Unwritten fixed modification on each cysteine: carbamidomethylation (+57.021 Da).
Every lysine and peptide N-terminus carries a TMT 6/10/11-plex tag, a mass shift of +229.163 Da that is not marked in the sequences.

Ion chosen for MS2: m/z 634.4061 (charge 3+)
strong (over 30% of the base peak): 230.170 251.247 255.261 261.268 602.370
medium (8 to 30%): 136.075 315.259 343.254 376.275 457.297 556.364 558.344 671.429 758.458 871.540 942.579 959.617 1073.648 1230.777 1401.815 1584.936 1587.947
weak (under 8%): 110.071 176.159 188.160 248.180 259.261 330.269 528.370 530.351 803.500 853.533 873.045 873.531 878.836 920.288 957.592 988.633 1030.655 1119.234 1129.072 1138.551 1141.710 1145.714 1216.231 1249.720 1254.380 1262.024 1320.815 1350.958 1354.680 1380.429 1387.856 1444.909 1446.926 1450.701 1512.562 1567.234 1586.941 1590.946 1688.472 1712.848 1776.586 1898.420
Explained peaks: whole tag = 230.170; y3 = 602.370; b2 = 457.297; b6 = 871.540; b7 = 942.579; a1 = 315.259; b5 = 758.458; b3 = 558.344; y1 = 376.275; b1 = 343.254; y4 = 959.617; b4 = 671.429; y7 = 1230.777; y5 = 1030.655; y9 = 1444.909; a3 = 530.351; b6-18 = 853.533
Plausible peptides:
1) LNTISLAKPEK [99%]
Mods: only the fixed ones | Elemental formula: C78[13C]12H156N17[15N]3O23 | Monoisotopic mass: 1900.1966 Da | Precursor mass error: -0.1 ppm | Intensity explained: 37% | Cleavages seen: 9 of 10 | Taxon: Mytilus galloprovincialis | Neutral mass: 1900.196 Da | Order taken from the database: P9-E10

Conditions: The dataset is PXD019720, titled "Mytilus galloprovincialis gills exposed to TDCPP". Sample: Mytilus galloprovincialis. Digestion of the proteins employed trypsin. The measurements were made on LTQ Orbitrap Elite.